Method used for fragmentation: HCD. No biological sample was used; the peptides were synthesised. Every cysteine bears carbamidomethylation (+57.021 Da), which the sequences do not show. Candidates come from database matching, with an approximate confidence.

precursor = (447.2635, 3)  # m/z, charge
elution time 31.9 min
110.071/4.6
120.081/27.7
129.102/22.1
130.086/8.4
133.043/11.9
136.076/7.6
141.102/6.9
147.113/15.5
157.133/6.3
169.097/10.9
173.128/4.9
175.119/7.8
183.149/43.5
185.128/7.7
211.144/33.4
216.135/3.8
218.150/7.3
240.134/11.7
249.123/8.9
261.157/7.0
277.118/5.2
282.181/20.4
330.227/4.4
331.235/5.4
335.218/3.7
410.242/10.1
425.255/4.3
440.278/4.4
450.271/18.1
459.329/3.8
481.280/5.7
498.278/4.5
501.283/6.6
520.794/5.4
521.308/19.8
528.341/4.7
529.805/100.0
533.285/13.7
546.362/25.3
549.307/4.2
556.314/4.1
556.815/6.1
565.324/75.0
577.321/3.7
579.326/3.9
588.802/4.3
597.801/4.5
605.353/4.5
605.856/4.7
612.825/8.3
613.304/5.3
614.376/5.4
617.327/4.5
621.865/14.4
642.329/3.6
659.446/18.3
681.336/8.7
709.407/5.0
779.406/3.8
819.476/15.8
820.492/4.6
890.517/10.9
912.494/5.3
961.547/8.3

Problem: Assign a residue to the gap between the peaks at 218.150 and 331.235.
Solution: The peaks are 113.085 apart, matching leucine or isoleucine (L/I) with residue mass 113.084.

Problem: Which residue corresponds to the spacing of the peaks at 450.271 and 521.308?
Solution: The two peaks differ by 71.037; this matches alanine (A), residue mass 71.037.

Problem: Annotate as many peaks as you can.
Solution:
- y1-H2O+, 129.10
- y1-NH3+, 130.09
- imm(C(cam)), 133.04
- int(AP-CO), 141.10
- y1+, 147.11
- int(LA-CO), 157.13
- int(AP), 169.10
- a2+, 183.15
- int(LA), 185.13
- b2+, 211.14
- int(SK), 216.14
- y2+, 218.15
- int(APA), 240.13
- b3+, 282.18
- y6++, 330.23
- y3+, 331.24
- y7++, 410.24
- b5+, 450.27
- y4+, 459.33
- y9++, 481.28
- y10-H2O++, 520.79
- b6+, 521.31
- y10++, 529.81
- y5+, 546.36
- y11-H2O++, 556.31
- y11-NH3++, 556.82
- y11++, 565.32
- y12++, 621.87
- y6+, 659.45
- b7+, 681.34
- y7+, 819.48
- y8+, 890.52
- y9+, 961.55

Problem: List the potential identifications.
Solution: PLAPAACISKIAK [99%]